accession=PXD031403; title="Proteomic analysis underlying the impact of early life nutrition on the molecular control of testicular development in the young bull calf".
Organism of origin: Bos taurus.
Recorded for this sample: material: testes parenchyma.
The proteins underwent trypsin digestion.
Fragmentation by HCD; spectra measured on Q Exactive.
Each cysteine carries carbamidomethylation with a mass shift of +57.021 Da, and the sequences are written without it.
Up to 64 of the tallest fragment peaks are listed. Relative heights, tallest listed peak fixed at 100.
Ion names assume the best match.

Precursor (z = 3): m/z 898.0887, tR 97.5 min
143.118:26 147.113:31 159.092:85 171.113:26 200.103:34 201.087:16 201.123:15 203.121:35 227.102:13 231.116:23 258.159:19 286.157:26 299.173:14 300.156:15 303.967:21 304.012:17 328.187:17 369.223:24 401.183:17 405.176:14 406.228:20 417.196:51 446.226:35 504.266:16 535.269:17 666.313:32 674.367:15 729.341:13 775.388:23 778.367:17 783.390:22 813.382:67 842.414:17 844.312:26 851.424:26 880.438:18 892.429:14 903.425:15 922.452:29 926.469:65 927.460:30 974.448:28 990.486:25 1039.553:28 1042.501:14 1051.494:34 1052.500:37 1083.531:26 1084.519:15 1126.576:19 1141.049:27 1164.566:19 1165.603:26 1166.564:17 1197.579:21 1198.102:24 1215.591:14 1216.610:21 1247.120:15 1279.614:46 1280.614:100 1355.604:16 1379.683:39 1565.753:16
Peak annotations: 147.113 = y1 +K | 406.228 = y4 +TSA | 535.269 = y5 +E | 666.313 = y6 +M | 813.382 = y7 +F | 926.469 = y8 +L | 1039.553 = y9 +L | 1126.576 = y10 +S | 778.367 = y14^2 | 171.113 = b2 +AV | 300.156 = b3 +E | 903.425 = b8 | 974.448 = b9 +A | 201.123 = y2-NH3 | 143.118 = a2 | 405.176 = int. EFQ
Best hit: AVEFQEAQAYAEDNSLLFMETSAK (0.99)
PTMs: none
Chemical formula: C118H178N28O42S
Precursor mass error: +2.5 ppm
Explained intensity: 26%
Bond coverage: 13 of 23
Protein's organism: Bos taurus
Stretches of unproven order: A1-V2, F4-Q8, A11-N14, T21-A23